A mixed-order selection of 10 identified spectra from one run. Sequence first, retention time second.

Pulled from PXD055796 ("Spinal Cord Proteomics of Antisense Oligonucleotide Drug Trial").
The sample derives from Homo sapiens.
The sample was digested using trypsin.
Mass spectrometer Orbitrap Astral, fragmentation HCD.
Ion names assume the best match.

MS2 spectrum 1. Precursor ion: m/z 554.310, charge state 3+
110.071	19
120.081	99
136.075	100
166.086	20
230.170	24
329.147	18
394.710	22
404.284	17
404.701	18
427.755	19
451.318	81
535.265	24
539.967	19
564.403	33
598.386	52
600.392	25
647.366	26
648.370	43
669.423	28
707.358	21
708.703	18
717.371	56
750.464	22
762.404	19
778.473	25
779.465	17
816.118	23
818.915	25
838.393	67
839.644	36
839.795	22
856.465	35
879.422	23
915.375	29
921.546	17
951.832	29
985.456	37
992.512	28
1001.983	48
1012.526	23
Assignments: 451.32 -> y1 | 598.39 -> y2 | 669.42 -> y3 | 535.27 -> b2 | 879.42 -> b5 | 120.08 -> Imm-F
Potential peptides:
  [TMTpro]-DDLC[Carbamidomethyl]ALAFK[TMTpro]: very high, 99%
RT (min): 9.9

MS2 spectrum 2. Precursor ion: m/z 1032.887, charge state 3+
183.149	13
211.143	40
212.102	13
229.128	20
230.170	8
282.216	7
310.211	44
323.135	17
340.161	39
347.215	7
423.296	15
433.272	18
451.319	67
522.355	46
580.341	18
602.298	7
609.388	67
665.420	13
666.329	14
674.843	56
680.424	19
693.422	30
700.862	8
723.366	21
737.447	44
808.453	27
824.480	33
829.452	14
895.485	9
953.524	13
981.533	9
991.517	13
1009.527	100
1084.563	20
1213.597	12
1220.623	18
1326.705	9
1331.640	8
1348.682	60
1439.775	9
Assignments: 451.32 -> y1 | 522.36 -> y2 | 609.39 -> y3 | 680.42 -> y4 | 737.45 -> y5 | 824.48 -> y6 | 953.52 -> y7 | 1084.56 -> y8 | 1213.60 -> y9 | 1439.78 -> y11 | 433.27 -> b1 | 580.34 -> b2 | 693.42 -> b3 | 808.45 -> b4 | 895.49 -> b5 | 1009.53 -> b6 | 1220.62 -> b8 | 1348.68 -> b9 | 991.52 -> b6-H2O | 981.53 -> a6 | 183.15 -> PL-CO internal | 211.14 -> PL internal | 212.10 -> NP internal | 310.21 -> PLV internal | 340.16 -> PNQ internal | 423.30 -> PLVI internal | 665.42 -> PLVILE internal
Potential peptides:
  [TMTpro]-QFIDSNPNQPLVILEMESGASAK[TMTpro]: very high, 99%
RT (min): 14.0

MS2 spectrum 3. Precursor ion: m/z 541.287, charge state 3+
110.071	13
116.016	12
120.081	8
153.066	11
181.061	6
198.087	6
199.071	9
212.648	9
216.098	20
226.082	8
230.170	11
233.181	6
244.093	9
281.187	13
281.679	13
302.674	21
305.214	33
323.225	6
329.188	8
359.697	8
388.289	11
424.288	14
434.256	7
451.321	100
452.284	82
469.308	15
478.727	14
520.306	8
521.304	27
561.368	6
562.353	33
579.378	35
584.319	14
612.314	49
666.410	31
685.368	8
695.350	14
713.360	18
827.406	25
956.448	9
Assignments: 451.32 -> y1 | 579.38 -> y2 | 666.41 -> y3 | 452.28 -> b1 | 612.31 -> b2 | 713.36 -> b3 | 827.41 -> b4 | 956.45 -> b5 | 561.37 -> y2-H2O | 562.35 -> y2-NH3 | 281.68 -> y2-NH3++ | 695.35 -> b3-H2O | 424.29 -> a1 | 584.32 -> a2 | 685.37 -> a3 | 198.09 -> TN-H2O internal | 216.10 -> TN internal | 226.08 -> NE-H2O internal | 244.09 -> NE internal | 120.08 -> Imm-F | 305.21 -> intact tag
Potential peptides:
  [TMTpro]-FC[Carbamidomethyl]TNESQK[TMTpro]: very high, 99%
RT (min): 2.7

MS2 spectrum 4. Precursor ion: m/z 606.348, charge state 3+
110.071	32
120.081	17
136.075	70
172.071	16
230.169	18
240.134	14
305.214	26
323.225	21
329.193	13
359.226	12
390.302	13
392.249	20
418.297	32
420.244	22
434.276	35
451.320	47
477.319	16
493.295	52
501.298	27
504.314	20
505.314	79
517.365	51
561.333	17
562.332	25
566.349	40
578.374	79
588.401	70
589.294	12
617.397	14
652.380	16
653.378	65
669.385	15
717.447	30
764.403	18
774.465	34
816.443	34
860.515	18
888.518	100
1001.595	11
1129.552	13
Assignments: 451.32 -> y1 | 566.35 -> y2 | 653.38 -> y3 | 816.44 -> y4 | 418.30 -> b1 | 517.37 -> b2 | 588.40 -> b3 | 717.45 -> b4 | 774.47 -> b5 | 888.52 -> b6 | 1001.60 -> b7 | 390.30 -> a1 | 860.52 -> a6 | 172.07 -> GN internal | 136.08 -> Imm-Y | 305.21 -> intact tag
Potential peptides:
  [TMTpro]-LVAEGNLYSDK[TMTpro]: very high, 99%
RT (min): 7.1

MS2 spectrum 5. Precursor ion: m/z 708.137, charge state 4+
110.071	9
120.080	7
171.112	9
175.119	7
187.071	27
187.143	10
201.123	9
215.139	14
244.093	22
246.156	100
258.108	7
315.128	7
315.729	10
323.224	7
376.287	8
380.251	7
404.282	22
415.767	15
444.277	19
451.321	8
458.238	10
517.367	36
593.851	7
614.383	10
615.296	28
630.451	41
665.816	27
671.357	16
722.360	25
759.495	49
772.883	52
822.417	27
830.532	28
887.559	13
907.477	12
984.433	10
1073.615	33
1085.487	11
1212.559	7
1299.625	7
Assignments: 175.12 -> y1 | 246.16 -> y2 | 458.24 -> y4 | 671.36 -> y6 | 615.30 -> y12++ | 665.82 -> y13++ | 722.36 -> y14++ | 772.88 -> y15++ | 822.42 -> y16++ | 907.48 -> y18++ | 404.28 -> b1 | 517.37 -> b2 | 630.45 -> b3 | 759.50 -> b4 | 830.53 -> b5 | 887.56 -> b6 | 1073.62 -> b8 | 1212.56 -> y12-NH3 | 376.29 -> a1 | 171.11 -> GL internal | 187.07 -> GE internal | 187.14 -> TI-CO internal | 201.12 -> VT internal | 215.14 -> TI internal | 244.09 -> GEG internal | 258.11 -> EAG internal | 315.13 -> AGEG internal
Potential peptides:
  [TMTpro]-VLLEAGEGLVTITPTTGSDGRPDAR: very high, 99%
RT (min): 11.8

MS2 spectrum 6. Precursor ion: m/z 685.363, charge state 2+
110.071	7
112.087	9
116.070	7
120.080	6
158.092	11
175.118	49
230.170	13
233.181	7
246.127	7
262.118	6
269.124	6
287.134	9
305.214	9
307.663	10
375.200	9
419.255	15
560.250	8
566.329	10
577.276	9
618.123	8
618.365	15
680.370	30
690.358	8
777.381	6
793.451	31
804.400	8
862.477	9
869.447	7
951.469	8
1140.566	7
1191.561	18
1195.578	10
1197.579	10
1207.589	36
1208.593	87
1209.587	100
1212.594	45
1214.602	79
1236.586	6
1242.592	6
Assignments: 175.12 -> y1 | 577.28 -> y4 | 690.36 -> y5 | 804.40 -> y6 | 951.47 -> y7 | 419.26 -> b1 | 566.33 -> b2 | 680.37 -> b3 | 793.45 -> b4 | 158.09 -> y1-NH3 | 287.13 -> y2-NH3 | 560.25 -> y4-NH3 | 375.20 -> FNI internal | 112.09 -> Imm-R-NH3 | 120.08 -> Imm-F | 305.21 -> intact tag
Potential peptides:
  [TMTpro]-NFNIC[Carbamidomethyl]LER: very high, 99%
RT (min): 6.4

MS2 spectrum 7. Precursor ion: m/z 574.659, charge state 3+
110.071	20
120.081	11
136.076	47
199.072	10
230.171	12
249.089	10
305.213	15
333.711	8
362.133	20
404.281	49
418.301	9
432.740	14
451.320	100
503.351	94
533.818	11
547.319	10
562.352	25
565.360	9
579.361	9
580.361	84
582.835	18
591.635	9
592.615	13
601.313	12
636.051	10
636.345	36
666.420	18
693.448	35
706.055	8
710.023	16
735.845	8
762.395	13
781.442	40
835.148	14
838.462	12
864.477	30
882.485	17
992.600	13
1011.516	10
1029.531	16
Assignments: 451.32 -> y1 | 580.36 -> y2 | 693.45 -> y3 | 404.28 -> b1 | 503.35 -> b2 | 666.42 -> b3 | 781.44 -> b4 | 882.49 -> b5 | 1029.53 -> b6 | 562.35 -> y2-H2O | 601.31 -> y7-H2O++ | 864.48 -> b5-H2O | 1011.52 -> b6-H2O | 249.09 -> TM[Oxidation] internal | 136.08 -> Imm-Y | 305.21 -> intact tag
Potential peptides:
  [TMTpro]-VVYDTM[Oxidation]IEK[TMTpro]: very high, 99%
RT (min): 6.3

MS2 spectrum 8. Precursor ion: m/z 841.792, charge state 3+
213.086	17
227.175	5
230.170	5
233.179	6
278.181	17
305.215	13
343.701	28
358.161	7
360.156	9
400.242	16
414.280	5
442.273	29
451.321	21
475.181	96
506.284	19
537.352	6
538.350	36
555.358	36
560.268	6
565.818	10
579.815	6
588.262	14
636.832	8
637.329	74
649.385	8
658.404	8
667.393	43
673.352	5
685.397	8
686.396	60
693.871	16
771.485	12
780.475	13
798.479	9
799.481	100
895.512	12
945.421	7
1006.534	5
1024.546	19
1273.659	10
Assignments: 451.32 -> y1 | 538.35 -> y2 | 667.39 -> y3 | 780.48 -> y4 | 895.51 -> y5 | 1024.55 -> y6 | 442.27 -> b1 | 555.36 -> b2 | 278.18 -> b2++ | 686.40 -> b3 | 343.70 -> b3++ | 799.48 -> b4 | 400.24 -> b4++ | 506.28 -> b6++ | 579.82 -> b7++ | 1273.66 -> b8 | 637.33 -> b8++ | 693.87 -> b9++ | 649.39 -> y3-H2O | 1006.53 -> y6-H2O | 537.35 -> b2-H2O | 414.28 -> a1 | 658.40 -> a3 | 771.49 -> a4 | 213.09 -> PD internal | 227.18 -> LL internal | 358.16 -> LED internal | 360.16 -> PDF internal | 475.18 -> PDFD internal | 588.26 -> PDFDL internal | 305.22 -> intact tag
Potential peptides:
  [TMTpro]-HLMLPDFDLLEDIESK[TMTpro]: very high, 99%
RT (min): 15.1

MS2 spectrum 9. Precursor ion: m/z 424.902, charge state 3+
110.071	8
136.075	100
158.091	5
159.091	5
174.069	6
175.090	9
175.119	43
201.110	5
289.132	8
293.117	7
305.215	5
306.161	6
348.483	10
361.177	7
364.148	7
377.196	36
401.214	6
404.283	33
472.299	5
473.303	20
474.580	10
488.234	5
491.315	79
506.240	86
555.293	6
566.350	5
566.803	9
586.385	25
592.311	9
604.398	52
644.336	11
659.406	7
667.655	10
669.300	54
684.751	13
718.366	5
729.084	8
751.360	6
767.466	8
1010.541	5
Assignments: 175.12 -> y1 | 306.16 -> y2 | 377.20 -> y3 | 506.24 -> y4 | 669.30 -> y5 | 404.28 -> b1 | 491.32 -> b2 | 604.40 -> b3 | 767.47 -> b4 | 158.09 -> y1-NH3 | 289.13 -> y2-NH3 | 488.23 -> y4-H2O | 473.30 -> b2-H2O | 586.39 -> b3-H2O | 364.15 -> YEA internal | 136.08 -> Imm-Y | 305.22 -> intact tag
Potential peptides:
  [TMTpro]-VSIYEAMR: very high, 99%
RT (min): 5.9

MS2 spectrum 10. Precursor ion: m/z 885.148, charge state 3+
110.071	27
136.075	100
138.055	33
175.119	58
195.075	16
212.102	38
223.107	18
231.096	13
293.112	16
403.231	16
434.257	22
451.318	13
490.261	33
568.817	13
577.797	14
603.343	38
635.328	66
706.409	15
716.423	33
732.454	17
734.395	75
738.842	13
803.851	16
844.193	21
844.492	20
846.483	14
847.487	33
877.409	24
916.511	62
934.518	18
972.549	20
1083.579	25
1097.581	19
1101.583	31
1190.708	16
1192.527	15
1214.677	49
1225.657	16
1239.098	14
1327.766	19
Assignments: 175.12 -> y1 | 403.23 -> y3 | 490.26 -> y4 | 603.34 -> y5 | 716.42 -> y6 | 844.49 -> y7 | 972.55 -> y8 | 1101.58 -> y9 | 1214.68 -> y10 | 1327.77 -> y11 | 434.26 -> b1 | 635.33 -> b3 | 734.40 -> b4 | 847.49 -> b5 | 934.52 -> b6 | 1097.58 -> b7 | 1225.66 -> b8 | 1083.58 -> y9-H2O | 916.51 -> b6-H2O | 706.41 -> a4 | 136.08 -> Imm-Y
Potential peptides:
  [TMTpro]-ENSVLSYQTILEQQILSIDR: very high, 99%
RT (min): 15.0